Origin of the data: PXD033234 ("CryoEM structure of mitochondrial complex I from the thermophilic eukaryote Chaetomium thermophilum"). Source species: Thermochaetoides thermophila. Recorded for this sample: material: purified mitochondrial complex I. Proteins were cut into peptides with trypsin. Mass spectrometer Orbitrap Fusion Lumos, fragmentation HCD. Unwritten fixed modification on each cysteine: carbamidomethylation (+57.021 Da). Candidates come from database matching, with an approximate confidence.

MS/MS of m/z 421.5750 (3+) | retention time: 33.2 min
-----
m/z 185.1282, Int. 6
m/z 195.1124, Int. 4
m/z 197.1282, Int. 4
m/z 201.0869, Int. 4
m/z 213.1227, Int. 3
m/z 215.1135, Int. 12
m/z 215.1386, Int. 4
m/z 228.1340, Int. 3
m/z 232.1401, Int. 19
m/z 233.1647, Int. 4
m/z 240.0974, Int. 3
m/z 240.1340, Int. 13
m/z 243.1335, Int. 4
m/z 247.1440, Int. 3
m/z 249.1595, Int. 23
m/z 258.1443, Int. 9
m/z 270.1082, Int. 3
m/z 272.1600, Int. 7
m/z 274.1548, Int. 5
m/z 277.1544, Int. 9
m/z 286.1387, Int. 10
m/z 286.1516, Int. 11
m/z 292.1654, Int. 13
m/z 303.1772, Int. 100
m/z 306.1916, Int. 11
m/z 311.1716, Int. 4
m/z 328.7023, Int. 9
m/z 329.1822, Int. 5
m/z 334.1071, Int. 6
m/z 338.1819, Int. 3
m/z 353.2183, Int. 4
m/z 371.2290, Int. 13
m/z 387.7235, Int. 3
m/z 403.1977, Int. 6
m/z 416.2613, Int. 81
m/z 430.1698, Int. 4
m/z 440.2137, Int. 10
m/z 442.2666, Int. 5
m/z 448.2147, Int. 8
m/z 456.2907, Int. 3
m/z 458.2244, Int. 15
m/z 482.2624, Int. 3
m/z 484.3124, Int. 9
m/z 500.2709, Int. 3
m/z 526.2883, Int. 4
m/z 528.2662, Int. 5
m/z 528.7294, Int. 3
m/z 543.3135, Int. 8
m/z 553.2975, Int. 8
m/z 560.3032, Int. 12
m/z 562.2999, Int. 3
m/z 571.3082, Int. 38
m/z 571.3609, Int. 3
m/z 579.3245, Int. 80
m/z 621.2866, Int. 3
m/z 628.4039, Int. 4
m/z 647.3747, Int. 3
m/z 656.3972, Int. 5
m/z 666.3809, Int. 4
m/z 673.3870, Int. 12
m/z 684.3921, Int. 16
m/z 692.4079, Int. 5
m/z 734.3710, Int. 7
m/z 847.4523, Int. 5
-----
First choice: AEKELIYLAGR (prob. 0.99)
Modifications: none | Monoisotopic mass: 1261.7030 Da | Precursor error: +0.1 ppm | Cleavages seen: 8 of 10 | Protein match: Mmc1 C-terminal domain-containing protein (CTHT_0065250, G0SG69) | Protein positions: 491-501 | Protein's organism: Chaetomium thermophilum | Observed mass: 1261.703 Da
Peak assignments:
185.1282	LA internal
201.0869	b2
215.1135	y2-NH3
215.1386	EL-CO internal
232.1401	y2
240.1340	EK-H2O internal
243.1335	EL internal
258.1443	EK internal
277.1544	b5-H2O²⁺
286.1516	y3-NH3
303.1772	y3
311.1716	b3-H2O
329.1822	b3
353.2183	KEL-H2O internal
371.2290	KEL internal
416.2613	y4
440.2137	b4-H2O
458.2244	b4
484.3124	KELI internal
500.2709	EKEL internal
543.3135	a5
553.2975	b5-H2O
562.2999	y5-NH3
571.3082	b5
579.3245	y5
656.3972	a6
666.3809	b6-H2O
684.3921	b6
692.4079	y6
847.4523	b7